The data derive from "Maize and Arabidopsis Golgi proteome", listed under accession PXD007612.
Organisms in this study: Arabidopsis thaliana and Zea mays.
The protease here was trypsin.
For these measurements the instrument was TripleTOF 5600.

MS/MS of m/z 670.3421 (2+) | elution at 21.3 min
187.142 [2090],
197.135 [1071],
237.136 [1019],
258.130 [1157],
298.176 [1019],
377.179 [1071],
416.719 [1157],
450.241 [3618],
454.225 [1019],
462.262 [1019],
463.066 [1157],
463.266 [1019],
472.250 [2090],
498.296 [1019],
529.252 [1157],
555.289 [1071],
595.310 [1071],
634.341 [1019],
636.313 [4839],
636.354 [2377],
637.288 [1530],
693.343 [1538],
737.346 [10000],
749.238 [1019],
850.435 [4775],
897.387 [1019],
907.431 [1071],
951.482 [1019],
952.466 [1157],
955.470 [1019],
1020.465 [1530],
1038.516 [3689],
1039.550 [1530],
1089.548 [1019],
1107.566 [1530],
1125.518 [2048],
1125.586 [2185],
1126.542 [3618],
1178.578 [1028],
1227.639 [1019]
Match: LTSSTLTGETSSR, 99%
Chemical formula: C53H94N16O24; Bonds covered: 6 of 12; Precursor neutral mass: 1338.670 Da
Assignments:
a2: 187.142
b2-H2O: 197.135
y8-H2O(2+): 416.719
y4: 450.241
b5-H2O: 472.250
y6: 636.313
y7: 737.346
y8: 850.435
y9: 951.482
y10: 1038.516
y11-H2O: 1107.566